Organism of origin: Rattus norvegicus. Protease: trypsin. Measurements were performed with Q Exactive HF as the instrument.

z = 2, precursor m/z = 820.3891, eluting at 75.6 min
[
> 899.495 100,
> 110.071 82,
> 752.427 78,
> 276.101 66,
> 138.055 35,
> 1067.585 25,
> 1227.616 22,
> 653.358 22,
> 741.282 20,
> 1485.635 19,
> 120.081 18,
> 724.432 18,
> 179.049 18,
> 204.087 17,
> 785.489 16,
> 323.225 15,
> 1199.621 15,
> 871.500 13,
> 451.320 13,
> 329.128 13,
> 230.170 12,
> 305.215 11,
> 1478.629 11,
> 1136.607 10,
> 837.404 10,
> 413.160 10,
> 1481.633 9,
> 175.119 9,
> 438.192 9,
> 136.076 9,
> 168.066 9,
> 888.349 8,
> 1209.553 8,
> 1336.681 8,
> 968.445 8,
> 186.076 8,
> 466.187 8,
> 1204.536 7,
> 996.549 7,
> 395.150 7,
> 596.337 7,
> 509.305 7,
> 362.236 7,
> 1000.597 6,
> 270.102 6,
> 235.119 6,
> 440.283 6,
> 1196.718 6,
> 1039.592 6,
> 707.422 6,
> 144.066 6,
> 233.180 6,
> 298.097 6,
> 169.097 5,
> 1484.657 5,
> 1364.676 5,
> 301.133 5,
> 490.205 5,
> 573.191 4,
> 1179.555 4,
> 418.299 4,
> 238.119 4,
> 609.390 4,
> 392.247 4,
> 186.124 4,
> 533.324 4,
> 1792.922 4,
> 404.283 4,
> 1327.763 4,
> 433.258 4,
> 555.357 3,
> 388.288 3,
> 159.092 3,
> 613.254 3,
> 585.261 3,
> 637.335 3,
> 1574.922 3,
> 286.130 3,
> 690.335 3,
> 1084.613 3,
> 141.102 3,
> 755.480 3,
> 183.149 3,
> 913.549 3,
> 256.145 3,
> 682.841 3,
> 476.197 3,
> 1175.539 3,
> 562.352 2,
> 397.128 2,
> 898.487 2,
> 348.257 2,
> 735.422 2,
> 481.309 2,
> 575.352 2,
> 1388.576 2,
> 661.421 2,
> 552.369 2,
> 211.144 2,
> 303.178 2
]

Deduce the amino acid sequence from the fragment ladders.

The precursor's neutral mass is 1638.764 Da, given m/z 820.3891 and charge 2+.

The y series goes from the C-terminus, and its starting value is water plus a proton (19.018):
y1 179.049: +160.031 = C(+57.02)
y2 276.101: +97.052 = P
y3 413.160: +137.059 = H
y4 573.191: +160.031 = C(+57.02)
y6 741.282: +168.091 = a gap, perhaps A + P
y7 888.349: +147.067 = F
Gap between the last y ion and the whole peptide (MH+): 751.42 = an open gap

In the b series, reading runs from the N-terminus and begins at a proton (1.007):
b1 362.236: +361.229 = G with the terminal +304.21
b2 509.305: +147.069 = F
b3 596.337: +87.032 = S
b4 653.358: +57.021 = G
b5 752.427: +99.069 = V
b6 899.495: +147.068 = F
b7 996.549: +97.054 = P
b8 1067.585: +71.036 = A
b9 1227.616: +160.031 = C(+57.02)
b10 1364.676: +137.060 = H
Remaining mass between the last b ion and MH+ - H2O: 257.08 = a gap, perhaps C(+57.02) + P, or E + Q

(tmtpro)-GFSGVFPAC(cam)HPC(cam) matches; calculated mass 1638.761 Da.

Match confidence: firm, 99%
Marked peaks:
ion	m/z
y1	179.049
y2	276.101
y3	413.160
y4	573.191
y6	741.282
y7	888.349
b1	362.236
b2	509.305
b3	596.337
b4	653.358
b5	752.427
b6	899.495
b7	996.549
b8	1067.585
b9	1227.616
b10	1364.676
b10^2	682.841
y3-H2O	395.150
a2	481.309
a5	724.432
a6	871.500
a8	1039.592
a9	1199.621
a10	1336.681
PA-CO internal	141.102
PA internal	169.097
HP internal	235.119
C(cam)H-CO internal	270.102
C(cam)H internal	298.097
PAC(cam) internal	329.128
PAC(cam)H internal	466.187
FPAC(cam) internal	476.197
immonium H	110.071
immonium F	120.081
tag ion	305.215